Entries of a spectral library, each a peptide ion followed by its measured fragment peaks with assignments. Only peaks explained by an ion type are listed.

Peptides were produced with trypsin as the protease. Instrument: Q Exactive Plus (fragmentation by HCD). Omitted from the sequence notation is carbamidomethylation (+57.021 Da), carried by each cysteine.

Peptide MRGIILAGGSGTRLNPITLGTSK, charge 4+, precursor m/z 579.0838
- 171.112 ... 14 "internal GI"
- 185.128 ... 12 "internal LA"
- 187.143 ... 19 "internal IT-CO"
- 215.137 ... 17 "internal IT"
- 234.144 ... 25 "y2"
- 392.212 ... 30 "y4"
- 458.252 ... 24 "b4"
- 505.297 ... 19 "y5"
- 543.345 ... 25 "a5"
- 571.335 ... 100 "b5"
- 606.343 ... 57 "y6"
- 642.373 ... 31 "y12-NH3++"
- 656.429 ... 24 "a6"
- 679.391 ... 21 "y13++"
- 684.421 ... 70 "b6"
- 722.908 ... 16 "y14++"
- 749.414 ... 36 "b15++"
- 751.416 ... 31 "y15++"
- 755.462 ... 22 "b7"
- 770.922 ... 21 "y16-H2O++"
- 779.926 ... 75 "y16++"
- 806.439 ... 11 "y17-H2O++"
- 815.444 ... 42 "y17++"
Probability: 99%